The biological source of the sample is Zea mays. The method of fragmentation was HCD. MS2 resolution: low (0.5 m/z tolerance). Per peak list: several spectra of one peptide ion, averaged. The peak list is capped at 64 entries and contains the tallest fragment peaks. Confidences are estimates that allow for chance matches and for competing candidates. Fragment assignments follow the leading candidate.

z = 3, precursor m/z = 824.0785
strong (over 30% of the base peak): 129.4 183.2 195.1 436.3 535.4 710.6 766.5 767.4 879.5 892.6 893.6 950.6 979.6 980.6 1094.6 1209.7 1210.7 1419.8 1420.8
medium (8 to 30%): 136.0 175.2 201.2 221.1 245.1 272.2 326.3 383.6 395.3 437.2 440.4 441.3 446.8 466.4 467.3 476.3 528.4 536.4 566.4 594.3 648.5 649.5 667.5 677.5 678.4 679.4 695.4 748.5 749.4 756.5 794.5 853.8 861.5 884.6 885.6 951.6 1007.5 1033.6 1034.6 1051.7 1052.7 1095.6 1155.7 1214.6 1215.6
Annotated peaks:
- y1+, 175.2
- y4+, 436.3
- y5+, 535.4
- y6+, 648.5
- y8+, 892.6
- y8++, 446.8
- y9+, 979.6
- y10+, 1094.6
- y11+, 1209.7
- y13+, 1419.8
- y13++, 710.6
- b2+, 195.1
- b6+, 594.3
- b7+, 695.4
- b8+, 766.5
- b9+, 879.5
- b9++, 440.4
- b10+, 950.6
- b11+, 1051.7
- y2-NH3+, 245.1
- b8-H2O+, 748.5
- b9-H2O+, 861.5
- b11-H2O+, 1033.6
- y5+ M+1, 536.4
- b8+ M+1, 767.4
- y8+ M+1, 893.6
- b10+ M+1, 951.6
- y9+ M+1, 980.6
- b11+ M+1, 1052.7
- y10+ M+1, 1095.6
- y11+ M+1, 1210.7
- y13+ M+1, 1420.8
Best hit: GHNGEVTAIATPIDN[Deamidated]SPFIVSSSR, 0.99
Modified residues: deamidation on N15; Share of listed intensity explained: 62%; Order not shown by the fragments: G1-H2, N3-V6, P12-I13, P17-F18